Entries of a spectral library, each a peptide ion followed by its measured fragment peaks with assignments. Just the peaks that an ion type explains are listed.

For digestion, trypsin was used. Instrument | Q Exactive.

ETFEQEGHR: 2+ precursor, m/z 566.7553
110.070 36 H immonium
120.081 100 F immonium
175.118 32 y1
203.103 14 a2
213.086 14 b2-H2O
277.117 10 internal FE
360.156 10 b3-H2O
369.201 18 y3
498.240 19 y4
626.297 24 y5
755.337 46 y6
902.406 19 y7
Conf.: 99%

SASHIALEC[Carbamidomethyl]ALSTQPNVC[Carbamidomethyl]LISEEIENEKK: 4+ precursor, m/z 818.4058
230.114 2 internal TQ
232.076 1 internal C[Carbamidomethyl]A
243.135 1 internal LE
274.122 1 internal C[Carbamidomethyl]L
275.209 3 y2
311.172 10 internal PNV
357.176 1 internal IEN
365.159 1 b4-H2O
383.169 6 b4
404.252 1 y3
468.258 4 a5
471.204 5 internal PNVC[Carbamidomethyl]
496.252 12 b5
518.295 6 y4
520.747 2 b10 2+
549.274 1 b6-H2O
567.292 17 b6
601.308 2 y15 3+
647.337 8 y5
680.374 18 b7
760.422 6 y6
809.415 24 b8
889.462 8 y7
956.480 1 y16-H2O 2+
956.977 7 y16-NH3 2+
965.482 1 y16 2+
969.444 16 b9
1000.494 1 y8-H2O
1012.483 2 a10
1018.504 5 y8
1022.478 2 b10-H2O
1040.485 37 b10
1088.518 2 y9-NH3
1105.539 49 y9
1153.558 10 b11
1201.610 2 y10-NH3
1218.626 22 y10
1331.715 7 y11
1491.733 27 y12
1590.797 6 y13
1783.883 5 y15-H2O
1801.898 100 y15
2118.033 4 y18
Conf.: 99%

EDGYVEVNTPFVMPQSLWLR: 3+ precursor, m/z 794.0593
101.071 5 Q immonium
104.053 17 M immonium
120.081 10 F immonium
136.076 26 Y immonium
159.091 5 W immonium
175.119 15 y1
216.097 4 internal NT
217.133 14 internal PF-CO
226.117 6 internal PQ
227.065 8 b2-H2O
229.117 6 internal VE
245.076 3 b2
245.128 12 internal PF
263.139 3 internal YV
302.099 3 b3
313.151 8 internal NTP
344.197 5 internal PFV
447.155 3 b4-H2O
450.258 12 y7 2+
474.284 3 y3
587.366 3 y4
674.395 18 y5
882.488 4 y7-NH3
899.508 100 y7
1030.542 12 y8
1129.608 6 y9
1373.728 8 y11
Conf.: 99%

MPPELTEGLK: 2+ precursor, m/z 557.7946
102.055 10 E immonium
104.053 61 M immonium
129.102 38 y1-H2O
130.086 34 y1-NH3
147.112 47 y1
201.105 17 a2
317.217 16 y3
340.186 8 internal PEL
446.258 11 y4
547.309 19 y5
627.294 4 internal PELTEG
660.391 38 y6
789.427 6 y7
886.483 100 y8
983.538 43 y9
Conf.: 99%

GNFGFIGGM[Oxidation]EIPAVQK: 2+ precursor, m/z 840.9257
120.081 53 F immonium
129.103 7 y1-H2O
130.086 4 y1-NH3
141.102 4 internal PA-CO
147.113 6 y1
155.045 3 b2-NH3
169.097 12 internal PA
171.113 1 internal IG
172.072 16 b2
177.102 2 internal FG-CO
200.140 1 internal VQ-CO
205.097 12 internal FG
228.135 6 internal VQ
233.165 7 internal FI-CO
234.125 2 internal NF-CO
257.161 11 y2-H2O
258.145 15 y2-NH3
259.076 5 internal M[Oxidation]E-H2O
261.159 2 internal FI
262.086 4 internal GGM[Oxidation]
262.118 4 internal NF
268.166 10 internal PAV
275.171 13 y2
277.086 7 internal M[Oxidation]E
302.115 4 b3-NH3
319.141 8 b3
334.105 1 internal GM[Oxidation]E
348.165 1 a4
352.166 7 internal FGF
359.136 24 b4-NH3
372.159 2 internal M[Oxidation]EI-H2O
374.240 13 y3
376.163 10 b4
390.169 2 internal M[Oxidation]EI
391.129 10 internal GGM[Oxidation]E
396.224 11 internal PAVQ
445.276 4 y4
495.232 3 a5
506.203 10 b5-NH3
523.230 6 b5
525.304 5 y5-NH3
542.331 100 y5
619.285 4 b6-NH3
655.412 6 y6
784.451 3 y7
931.488 1 y8
981.538 11 y10-CH4SO
1045.546 12 y10
1158.610 4 y11
Conf.: 99%

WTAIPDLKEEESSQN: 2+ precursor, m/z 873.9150
133.061 3 y1
159.092 21 W immonium
173.093 3 internal TA
213.088 9 internal PD
216.098 6 internal SQ
229.119 1 internal DL
242.187 2 internal LK
243.109 6 y2-H2O
244.093 5 y2-NH3
260.140 7 a2
261.120 3 y2
270.124 50 b2-H2O
286.177 1 internal TAI
288.135 17 b2
326.172 10 internal IPD
331.124 1 y3-NH3
341.162 100 b3-H2O
348.151 1 y3
359.172 31 b3
387.188 2 internal KEE
444.261 14 a4
454.267 9 internal PDLK
472.255 2 b4
583.309 7 internal PDLKE
638.291 1 y11 2+
712.355 12 internal PDLKEE
933.380 5 y8-NH3
950.403 5 y8
1046.464 6 y9-NH3
1063.495 16 y9
1257.564 7 y11-H2O
1258.549 35 y11-NH3
1275.573 71 y11
1459.703 2 y13
Conf.: 99%